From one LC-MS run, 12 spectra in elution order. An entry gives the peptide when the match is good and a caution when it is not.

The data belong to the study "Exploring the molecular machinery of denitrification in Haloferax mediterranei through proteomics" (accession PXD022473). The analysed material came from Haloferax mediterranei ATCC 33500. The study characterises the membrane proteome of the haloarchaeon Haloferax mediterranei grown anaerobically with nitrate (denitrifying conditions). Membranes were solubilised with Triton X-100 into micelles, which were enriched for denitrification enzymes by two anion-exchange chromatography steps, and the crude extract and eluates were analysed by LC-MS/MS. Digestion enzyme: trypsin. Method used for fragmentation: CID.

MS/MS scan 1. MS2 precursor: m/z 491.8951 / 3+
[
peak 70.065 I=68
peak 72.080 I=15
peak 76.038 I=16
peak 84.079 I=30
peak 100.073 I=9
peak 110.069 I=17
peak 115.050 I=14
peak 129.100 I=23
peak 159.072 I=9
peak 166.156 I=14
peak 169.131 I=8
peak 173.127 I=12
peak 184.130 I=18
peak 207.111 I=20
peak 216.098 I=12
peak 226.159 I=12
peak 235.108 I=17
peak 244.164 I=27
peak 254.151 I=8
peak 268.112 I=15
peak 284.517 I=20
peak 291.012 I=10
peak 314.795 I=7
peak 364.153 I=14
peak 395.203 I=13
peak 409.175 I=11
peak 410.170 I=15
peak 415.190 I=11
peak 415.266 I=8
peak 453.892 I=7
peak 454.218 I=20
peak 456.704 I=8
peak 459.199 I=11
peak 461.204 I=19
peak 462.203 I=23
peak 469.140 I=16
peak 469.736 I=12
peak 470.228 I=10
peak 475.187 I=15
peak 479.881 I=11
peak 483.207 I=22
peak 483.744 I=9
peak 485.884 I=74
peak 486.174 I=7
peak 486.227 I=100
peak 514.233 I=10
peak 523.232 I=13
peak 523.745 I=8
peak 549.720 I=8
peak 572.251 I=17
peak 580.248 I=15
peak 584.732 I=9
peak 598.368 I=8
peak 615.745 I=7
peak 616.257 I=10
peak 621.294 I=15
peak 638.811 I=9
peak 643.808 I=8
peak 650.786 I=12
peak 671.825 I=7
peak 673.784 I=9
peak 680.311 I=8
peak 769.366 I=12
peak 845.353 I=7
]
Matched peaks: no ion series assigned
Likeliest peptide: unknown

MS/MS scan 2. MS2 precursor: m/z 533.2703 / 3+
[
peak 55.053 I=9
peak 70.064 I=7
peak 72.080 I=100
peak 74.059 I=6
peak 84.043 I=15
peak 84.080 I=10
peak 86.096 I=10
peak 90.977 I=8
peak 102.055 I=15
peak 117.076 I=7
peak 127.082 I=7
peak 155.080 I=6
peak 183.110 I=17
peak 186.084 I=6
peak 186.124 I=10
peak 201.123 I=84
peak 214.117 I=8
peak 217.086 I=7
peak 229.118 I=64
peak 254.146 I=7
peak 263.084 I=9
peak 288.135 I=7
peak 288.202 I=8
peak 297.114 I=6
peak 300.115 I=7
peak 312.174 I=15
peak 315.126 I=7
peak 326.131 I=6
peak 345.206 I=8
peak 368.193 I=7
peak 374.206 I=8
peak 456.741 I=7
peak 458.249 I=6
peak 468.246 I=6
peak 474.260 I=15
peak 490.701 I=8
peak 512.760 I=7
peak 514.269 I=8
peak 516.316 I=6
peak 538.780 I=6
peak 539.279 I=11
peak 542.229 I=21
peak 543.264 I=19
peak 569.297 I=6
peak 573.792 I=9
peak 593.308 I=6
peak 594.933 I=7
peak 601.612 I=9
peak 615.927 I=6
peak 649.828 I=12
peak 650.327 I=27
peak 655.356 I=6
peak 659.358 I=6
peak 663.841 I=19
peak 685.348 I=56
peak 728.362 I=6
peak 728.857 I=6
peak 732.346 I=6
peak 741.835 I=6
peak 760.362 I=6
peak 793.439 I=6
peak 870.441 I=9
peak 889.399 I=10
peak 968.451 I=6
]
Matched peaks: no ion series assigned
Likeliest peptide: no peptide assigned

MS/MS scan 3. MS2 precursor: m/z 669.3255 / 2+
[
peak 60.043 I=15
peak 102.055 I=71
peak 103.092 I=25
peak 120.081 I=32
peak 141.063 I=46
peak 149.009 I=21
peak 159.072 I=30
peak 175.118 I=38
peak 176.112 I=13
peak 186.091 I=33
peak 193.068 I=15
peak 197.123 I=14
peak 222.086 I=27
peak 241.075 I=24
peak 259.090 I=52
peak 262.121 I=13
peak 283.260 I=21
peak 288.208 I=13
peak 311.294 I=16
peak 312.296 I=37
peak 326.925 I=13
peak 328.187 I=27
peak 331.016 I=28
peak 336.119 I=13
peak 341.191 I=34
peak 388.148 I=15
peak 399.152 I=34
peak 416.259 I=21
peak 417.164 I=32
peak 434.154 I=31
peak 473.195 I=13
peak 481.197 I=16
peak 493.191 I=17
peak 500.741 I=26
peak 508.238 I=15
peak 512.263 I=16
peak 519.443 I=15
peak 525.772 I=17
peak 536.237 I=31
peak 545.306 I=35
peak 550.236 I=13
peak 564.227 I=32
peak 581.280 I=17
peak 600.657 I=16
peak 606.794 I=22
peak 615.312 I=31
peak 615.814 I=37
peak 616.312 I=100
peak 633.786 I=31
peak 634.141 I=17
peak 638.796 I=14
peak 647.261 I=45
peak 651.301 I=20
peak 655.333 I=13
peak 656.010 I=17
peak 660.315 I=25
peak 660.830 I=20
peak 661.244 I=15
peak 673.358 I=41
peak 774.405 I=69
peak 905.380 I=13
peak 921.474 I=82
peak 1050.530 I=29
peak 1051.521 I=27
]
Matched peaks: 921.474 [y7+], 102.055 [imm E], 774.405 [y6+], 141.063 [b2-H2O+], 647.261 [b6-H2O+], 673.358 [y5+], 175.118 [y1+], 545.306 [y4+], 399.152 [b4-H2O+], 564.227 [b5+], 417.164 [b4+], 120.081 [imm F], 1050.530 [y8+], 660.315 [prec-H2O++], 416.259 [y3+], 581.280 [y9-H2O++], 525.772 [y8++], 493.191 [SEEF internal], 60.043 [imm S], 288.208 [y2+]
Likeliest peptide: ASEEFTQQ(+0.98)QLR
Assignment confidence: 0.80
Alternative assignments: ASEEFTQQQ(+0.98)LR [0.05]; anything else [0.15]
The doubt is over which residue is modified.

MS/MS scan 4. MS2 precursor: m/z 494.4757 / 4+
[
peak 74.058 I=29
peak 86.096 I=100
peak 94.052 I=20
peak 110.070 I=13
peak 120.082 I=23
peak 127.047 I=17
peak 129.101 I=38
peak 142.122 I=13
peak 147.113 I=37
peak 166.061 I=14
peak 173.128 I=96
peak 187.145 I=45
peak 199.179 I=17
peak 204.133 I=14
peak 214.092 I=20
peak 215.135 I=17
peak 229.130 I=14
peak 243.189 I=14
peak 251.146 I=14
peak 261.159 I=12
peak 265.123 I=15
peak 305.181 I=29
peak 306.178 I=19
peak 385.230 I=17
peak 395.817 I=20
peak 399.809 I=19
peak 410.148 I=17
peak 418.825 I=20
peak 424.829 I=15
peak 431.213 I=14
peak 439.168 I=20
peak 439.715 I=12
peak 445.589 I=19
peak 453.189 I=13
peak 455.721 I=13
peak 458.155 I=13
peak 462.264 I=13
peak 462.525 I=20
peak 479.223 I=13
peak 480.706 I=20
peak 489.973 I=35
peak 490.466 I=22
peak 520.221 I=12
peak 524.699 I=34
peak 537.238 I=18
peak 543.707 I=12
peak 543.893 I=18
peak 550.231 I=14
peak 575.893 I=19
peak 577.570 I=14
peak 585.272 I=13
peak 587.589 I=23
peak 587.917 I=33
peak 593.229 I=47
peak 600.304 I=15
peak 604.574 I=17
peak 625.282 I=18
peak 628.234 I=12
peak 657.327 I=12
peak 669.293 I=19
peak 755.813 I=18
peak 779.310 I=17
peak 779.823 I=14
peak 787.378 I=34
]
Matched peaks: 86.096 [imm L/I], 593.229 [b10++], 187.145 [a2+], 129.101 [y1-H2O+], 147.113 [y1+], 489.973 [prec-H2O++++], 524.699 [b9++], 305.181 [y3+], 587.589 [y16+++], 395.817 [b10+++], 462.525 [b12+++], 755.813 [y14++], 625.282 [y17+++], 215.135 [b2+], 779.310 [b14++], 424.829 [b11+++], 204.133 [y2+], 110.070 [imm H]
Likeliest peptide: TLIHGEDDEHSLDGITGK plus a potassium ion in place of a proton (+37.956 Da), site not determined
Assignment confidence: 0.90

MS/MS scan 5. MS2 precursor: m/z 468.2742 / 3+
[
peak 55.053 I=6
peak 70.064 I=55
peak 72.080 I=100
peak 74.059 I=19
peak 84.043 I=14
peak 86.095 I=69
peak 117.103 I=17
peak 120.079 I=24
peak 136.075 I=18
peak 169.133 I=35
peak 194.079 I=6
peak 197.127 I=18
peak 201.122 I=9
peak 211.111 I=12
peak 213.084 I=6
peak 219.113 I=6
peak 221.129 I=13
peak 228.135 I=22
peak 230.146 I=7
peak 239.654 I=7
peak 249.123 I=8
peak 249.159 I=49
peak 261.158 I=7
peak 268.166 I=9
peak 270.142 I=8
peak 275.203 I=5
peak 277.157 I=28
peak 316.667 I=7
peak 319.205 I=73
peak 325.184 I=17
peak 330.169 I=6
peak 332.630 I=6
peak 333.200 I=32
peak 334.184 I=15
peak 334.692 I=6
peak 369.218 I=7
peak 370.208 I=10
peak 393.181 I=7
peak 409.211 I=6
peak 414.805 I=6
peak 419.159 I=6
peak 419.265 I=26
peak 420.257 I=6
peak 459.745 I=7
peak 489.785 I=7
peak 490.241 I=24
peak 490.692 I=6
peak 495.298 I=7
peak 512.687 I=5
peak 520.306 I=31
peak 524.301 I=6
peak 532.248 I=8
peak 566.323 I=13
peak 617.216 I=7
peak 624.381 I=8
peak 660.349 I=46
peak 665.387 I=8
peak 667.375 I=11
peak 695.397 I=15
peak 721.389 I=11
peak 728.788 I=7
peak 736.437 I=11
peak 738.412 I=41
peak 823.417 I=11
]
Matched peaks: 72.080 [imm V], 86.095 [imm L/I], 70.064 [imm P], 738.412 [y6+], 169.133 [PV-CO internal], 520.306 [y4+], 419.265 [y3+], 120.079 [imm F], 228.135 [b2+], 74.059 [imm T], 197.127 [PV internal], 325.184 [y5-H2O++], 84.043 [imm Q-NH3], 221.129 [FT-CO internal], 566.323 [b5+], 211.111 [b2-NH3+], 721.389 [y6-NH3+], 667.375 [y5+], 736.437 [b7+], 370.208 [QLQ internal], 268.166 [PVA internal], 249.123 [FT internal], 665.387 [b6+], 219.113 [AF internal]
Likeliest peptide: VQLQPVAFTTKK(+43.01)
Assignment confidence: 0.75
Alternative assignments: VQLQPVAFTTK(+43.01)K [0.15]
The doubt is over which residue is modified.

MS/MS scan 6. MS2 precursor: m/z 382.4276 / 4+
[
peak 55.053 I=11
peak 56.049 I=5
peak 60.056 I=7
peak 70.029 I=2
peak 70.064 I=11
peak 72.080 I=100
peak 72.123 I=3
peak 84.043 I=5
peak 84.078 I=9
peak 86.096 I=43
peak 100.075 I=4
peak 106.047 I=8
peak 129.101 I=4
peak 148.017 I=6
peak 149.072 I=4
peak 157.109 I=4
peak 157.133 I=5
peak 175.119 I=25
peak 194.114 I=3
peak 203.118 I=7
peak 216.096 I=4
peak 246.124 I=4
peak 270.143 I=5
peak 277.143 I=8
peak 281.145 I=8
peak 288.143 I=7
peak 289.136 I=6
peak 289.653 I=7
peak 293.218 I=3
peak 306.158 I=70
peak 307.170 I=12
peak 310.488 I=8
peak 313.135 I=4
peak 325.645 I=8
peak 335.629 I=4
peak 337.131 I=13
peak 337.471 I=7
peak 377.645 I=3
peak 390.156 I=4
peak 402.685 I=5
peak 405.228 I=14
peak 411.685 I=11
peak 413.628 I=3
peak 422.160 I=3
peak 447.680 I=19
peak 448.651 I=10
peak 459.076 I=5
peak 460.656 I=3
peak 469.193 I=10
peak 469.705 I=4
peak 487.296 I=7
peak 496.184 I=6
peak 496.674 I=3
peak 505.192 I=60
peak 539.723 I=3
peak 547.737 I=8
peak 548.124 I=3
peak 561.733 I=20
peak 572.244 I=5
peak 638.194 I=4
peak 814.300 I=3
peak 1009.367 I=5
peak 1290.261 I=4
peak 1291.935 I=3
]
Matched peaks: 72.080 [imm V], 306.158 [y2+], 86.096 [imm L/I], 175.119 [y1+], 405.228 [y3+], 203.118 [y3++], 289.136 [y2-NH3+], 1009.367 [b9+], 157.133 [a2+], 572.244 [y9++], 84.043 [imm E-H2O], 157.109 [y1-H2O+]
Likeliest peptide: LAAQIDEDDLVMR + a calcium ion in place of two protons (+37.947 Da) (site open)
Assignment confidence: 0.40
Alternative assignments: anything else [0.60]

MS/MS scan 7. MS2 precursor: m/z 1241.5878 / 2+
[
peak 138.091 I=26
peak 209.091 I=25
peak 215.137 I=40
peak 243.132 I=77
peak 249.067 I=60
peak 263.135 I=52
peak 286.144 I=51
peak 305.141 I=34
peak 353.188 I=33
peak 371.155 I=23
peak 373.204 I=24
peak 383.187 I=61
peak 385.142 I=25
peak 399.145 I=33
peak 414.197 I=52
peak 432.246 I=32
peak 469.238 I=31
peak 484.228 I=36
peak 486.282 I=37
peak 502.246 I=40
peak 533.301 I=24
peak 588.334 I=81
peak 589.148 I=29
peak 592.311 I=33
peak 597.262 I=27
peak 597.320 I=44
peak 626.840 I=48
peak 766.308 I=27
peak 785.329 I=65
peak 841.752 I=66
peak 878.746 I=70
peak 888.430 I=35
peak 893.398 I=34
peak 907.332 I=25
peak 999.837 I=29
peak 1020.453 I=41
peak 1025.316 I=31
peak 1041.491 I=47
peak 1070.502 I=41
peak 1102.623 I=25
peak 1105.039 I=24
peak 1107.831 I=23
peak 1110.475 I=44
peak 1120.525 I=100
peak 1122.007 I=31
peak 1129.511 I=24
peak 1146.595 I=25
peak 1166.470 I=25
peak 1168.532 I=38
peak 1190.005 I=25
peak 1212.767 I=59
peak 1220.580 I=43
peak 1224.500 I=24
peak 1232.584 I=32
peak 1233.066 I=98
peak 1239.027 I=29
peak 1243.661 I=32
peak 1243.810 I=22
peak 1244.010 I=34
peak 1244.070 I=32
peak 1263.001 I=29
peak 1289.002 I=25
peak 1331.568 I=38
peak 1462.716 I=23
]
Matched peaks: 1120.525 [y22++], 1233.066 [prec-NH3++], 588.334 [y6+], 243.132 [b2+], 383.187 [b4-H2O+], 1041.491 [y20++], 597.320 [b6-H2O+], 1020.453 [b10+], 502.246 [b5+], 215.137 [a2+], 432.246 [y4+], 1232.584 [prec-H2O++], 1462.716 [y14+]
Likeliest peptide: IETGTLNPGDNVSFQPSDVGGEVK and a sodium ion in place of a proton (+21.982 Da), position not fixed by the fragments
Assignment confidence: 0.40
Alternative assignments: anything else [0.60]

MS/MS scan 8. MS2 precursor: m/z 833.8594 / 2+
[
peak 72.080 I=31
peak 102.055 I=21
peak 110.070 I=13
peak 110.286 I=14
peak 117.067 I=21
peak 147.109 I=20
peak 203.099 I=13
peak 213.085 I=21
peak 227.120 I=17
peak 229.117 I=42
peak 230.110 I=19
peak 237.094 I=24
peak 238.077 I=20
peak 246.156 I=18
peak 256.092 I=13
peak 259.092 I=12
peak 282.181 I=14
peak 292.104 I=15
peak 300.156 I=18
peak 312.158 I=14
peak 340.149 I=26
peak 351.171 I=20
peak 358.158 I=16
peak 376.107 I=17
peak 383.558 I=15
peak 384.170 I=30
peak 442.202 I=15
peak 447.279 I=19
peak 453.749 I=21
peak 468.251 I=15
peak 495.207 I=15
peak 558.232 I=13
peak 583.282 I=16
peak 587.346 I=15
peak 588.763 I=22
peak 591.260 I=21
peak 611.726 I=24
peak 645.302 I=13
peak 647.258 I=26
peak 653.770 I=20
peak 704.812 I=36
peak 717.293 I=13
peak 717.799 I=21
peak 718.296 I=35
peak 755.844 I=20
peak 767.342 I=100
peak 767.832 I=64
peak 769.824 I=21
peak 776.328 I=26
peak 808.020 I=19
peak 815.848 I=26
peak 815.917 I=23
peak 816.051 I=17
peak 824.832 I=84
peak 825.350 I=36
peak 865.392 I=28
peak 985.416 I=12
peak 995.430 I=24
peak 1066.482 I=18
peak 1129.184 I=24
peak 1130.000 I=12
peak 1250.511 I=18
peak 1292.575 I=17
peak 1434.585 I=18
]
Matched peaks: 824.832 [prec-H2O++], 825.350 [prec-NH3++], 72.080 [imm V], 865.392 [y8+], 340.149 [b3-H2O+], 102.055 [a1+], 1434.585 [b13+], 358.158 [b3+], 558.232 [b5+], 259.092 [b2+]
Likeliest peptide: EEVEADEGPVEVIVD + a potassium ion in place of a proton (+37.956 Da) (site open)
Assignment confidence: 0.40
Alternative assignments: anything else [0.60]

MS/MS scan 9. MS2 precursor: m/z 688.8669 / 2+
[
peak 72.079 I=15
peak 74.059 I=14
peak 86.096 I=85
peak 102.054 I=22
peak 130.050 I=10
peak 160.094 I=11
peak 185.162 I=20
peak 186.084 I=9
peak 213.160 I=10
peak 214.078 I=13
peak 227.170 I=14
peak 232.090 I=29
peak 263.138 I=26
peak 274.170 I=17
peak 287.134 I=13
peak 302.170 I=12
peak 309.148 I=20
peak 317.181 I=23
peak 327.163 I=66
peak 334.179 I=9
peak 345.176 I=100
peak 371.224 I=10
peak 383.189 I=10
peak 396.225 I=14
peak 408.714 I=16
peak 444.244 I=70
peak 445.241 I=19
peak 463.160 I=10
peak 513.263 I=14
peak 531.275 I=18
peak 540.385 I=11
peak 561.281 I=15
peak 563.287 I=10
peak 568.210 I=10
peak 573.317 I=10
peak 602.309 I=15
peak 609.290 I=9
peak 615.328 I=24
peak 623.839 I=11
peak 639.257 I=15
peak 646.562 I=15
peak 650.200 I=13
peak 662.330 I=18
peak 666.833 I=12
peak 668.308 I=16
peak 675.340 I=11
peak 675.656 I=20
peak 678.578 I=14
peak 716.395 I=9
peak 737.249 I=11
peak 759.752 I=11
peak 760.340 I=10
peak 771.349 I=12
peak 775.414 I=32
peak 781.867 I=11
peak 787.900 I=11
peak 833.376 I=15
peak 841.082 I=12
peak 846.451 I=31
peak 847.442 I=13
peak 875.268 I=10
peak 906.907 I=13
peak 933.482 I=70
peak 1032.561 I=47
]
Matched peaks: 345.176 [b3+], 86.096 [imm L/I], 933.482 [y9+], 444.244 [b4+], 327.163 [b3-H2O+], 1032.561 [y10+], 775.414 [y7+], 846.451 [y8+], 232.090 [b2+], 615.328 [y12-NH3++], 317.181 [a3+], 102.054 [imm E], 185.162 [IV-CO internal], 662.330 [y6+], 531.275 [b5+], 561.281 [y5+], 72.079 [imm V], 602.309 [b6+], 74.059 [imm T], 513.263 [b5-H2O+], 214.078 [b2-H2O+], 623.839 [y12++], 573.317 [y11++], 213.160 [IV internal], 371.224 [IVSA internal]
Likeliest peptide: (+43.01)-STIVSAITEVADK
Assignment confidence: 0.90

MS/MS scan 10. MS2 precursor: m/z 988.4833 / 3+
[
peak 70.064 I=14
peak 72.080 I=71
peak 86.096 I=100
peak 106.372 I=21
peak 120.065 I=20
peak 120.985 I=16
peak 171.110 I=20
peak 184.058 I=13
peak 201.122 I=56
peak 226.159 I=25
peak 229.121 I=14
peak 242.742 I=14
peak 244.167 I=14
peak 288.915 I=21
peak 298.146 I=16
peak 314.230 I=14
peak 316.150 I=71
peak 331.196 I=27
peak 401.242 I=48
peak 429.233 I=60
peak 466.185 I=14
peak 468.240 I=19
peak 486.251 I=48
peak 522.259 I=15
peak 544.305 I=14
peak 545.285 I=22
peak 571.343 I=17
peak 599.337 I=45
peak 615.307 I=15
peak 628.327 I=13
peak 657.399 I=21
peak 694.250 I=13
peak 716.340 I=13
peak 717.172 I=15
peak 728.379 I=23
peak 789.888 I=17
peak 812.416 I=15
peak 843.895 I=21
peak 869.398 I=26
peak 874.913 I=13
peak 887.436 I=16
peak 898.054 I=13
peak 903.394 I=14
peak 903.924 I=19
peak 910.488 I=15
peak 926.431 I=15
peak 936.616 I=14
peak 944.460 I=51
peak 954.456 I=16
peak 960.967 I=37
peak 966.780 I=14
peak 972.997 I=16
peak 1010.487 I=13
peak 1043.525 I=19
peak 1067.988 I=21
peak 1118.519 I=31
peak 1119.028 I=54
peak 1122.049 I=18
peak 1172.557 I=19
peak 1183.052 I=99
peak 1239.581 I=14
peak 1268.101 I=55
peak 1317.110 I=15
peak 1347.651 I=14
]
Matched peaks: 86.096 [imm L/I], 1183.052 [y23++], 316.150 [b3+], 72.080 [imm V], 429.233 [b4+], 201.122 [b2+], 1268.101 [y25++], 1119.028 [y22++ isotope], 944.460 [y9+], 486.251 [b5+], 599.337 [b6+], 1118.519 [y22++], 331.196 [y3+], 728.379 [b7+], 657.399 [y6+], 1067.988 [y21++], 171.110 [IG internal], 468.240 [b5-H2O+], 1172.557 [y11+], 1043.525 [y10+], 571.343 [a6+], 887.436 [y8+], 522.259 [y10++], 910.488 [b9-H2O+], 1239.581 [y24++], 70.064 [imm P], 244.167 [y2+], 544.305 [y5+]
Likeliest peptide: LSDIGIETVADLVGADAEEVGDDINVSPK plus a sodium ion in place of a proton (+21.982 Da), site not determined
Assignment confidence: 0.90

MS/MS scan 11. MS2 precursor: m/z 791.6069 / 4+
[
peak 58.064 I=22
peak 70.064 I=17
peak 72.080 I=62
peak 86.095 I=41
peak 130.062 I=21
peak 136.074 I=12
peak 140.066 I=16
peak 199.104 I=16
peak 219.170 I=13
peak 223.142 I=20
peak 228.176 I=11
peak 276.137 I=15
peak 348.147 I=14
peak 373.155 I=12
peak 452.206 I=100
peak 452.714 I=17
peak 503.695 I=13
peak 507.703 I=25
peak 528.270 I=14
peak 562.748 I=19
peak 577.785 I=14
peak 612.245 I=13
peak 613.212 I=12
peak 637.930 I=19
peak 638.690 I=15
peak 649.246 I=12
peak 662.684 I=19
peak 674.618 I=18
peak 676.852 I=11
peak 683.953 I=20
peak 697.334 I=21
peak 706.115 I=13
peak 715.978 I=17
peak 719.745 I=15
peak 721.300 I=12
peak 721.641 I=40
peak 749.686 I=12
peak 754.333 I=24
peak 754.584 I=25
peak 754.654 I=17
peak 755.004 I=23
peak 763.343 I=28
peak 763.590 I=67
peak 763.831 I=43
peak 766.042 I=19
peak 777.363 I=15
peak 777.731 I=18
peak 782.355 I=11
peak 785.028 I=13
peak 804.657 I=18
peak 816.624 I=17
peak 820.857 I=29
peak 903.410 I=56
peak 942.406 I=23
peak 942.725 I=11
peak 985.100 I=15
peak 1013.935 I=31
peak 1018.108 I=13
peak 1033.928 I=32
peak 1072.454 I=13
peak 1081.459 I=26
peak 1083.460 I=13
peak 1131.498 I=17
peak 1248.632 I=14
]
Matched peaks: 452.206 [y7++], 72.080 [imm V], 903.410 [y7+], 86.095 [imm L/I], 1033.928 [y17++], 1081.459 [b19++], 697.334 [b6+], 70.064 [imm P], 1072.454 [b19-H2O++], 1083.460 [y18++]
Likeliest peptide: LPEDEIDSVVGVVENFEDHVPEWMANR with a calcium ion in place of two protons (+37.947 Da); the site is not settled
Assignment confidence: 0.40
Alternative assignments: anything else [0.60]

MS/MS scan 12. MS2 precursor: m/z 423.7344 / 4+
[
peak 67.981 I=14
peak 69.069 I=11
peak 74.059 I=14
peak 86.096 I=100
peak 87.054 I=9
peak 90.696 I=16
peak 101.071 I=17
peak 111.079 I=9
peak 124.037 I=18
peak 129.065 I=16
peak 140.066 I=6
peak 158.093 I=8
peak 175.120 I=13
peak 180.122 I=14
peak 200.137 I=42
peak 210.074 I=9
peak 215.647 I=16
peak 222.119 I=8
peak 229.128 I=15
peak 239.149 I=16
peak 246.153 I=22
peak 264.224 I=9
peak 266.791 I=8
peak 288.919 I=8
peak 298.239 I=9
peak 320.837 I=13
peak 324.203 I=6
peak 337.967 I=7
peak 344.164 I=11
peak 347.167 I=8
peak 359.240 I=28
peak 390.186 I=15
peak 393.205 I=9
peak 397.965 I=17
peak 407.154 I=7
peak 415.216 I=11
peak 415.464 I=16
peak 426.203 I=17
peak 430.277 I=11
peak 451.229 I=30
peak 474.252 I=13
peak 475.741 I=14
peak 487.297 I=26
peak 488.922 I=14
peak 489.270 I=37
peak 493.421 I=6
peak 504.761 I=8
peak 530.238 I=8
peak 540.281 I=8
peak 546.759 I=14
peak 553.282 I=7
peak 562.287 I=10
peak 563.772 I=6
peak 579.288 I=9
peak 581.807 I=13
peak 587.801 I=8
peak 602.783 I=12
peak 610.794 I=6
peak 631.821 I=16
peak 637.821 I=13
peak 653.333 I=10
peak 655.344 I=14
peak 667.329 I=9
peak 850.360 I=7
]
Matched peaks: 86.096 [imm L/I], 200.137 [a2+], 359.240 [y3+], 487.297 [y5+], 246.153 [y2+], 229.128 [y2-NH3+], 180.122 [y3++], 74.059 [imm T], 175.120 [y1+], 430.277 [y4+], 562.287 [y11++], 87.054 [a1+], 158.093 [y1-NH3+], 553.282 [y11-H2O++]
Likeliest peptide: NILDIAEAITLGALAR + a calcium ion in place of two protons (+37.947 Da) (site open)
Assignment confidence: 0.40
Alternative assignments: anything else [0.60]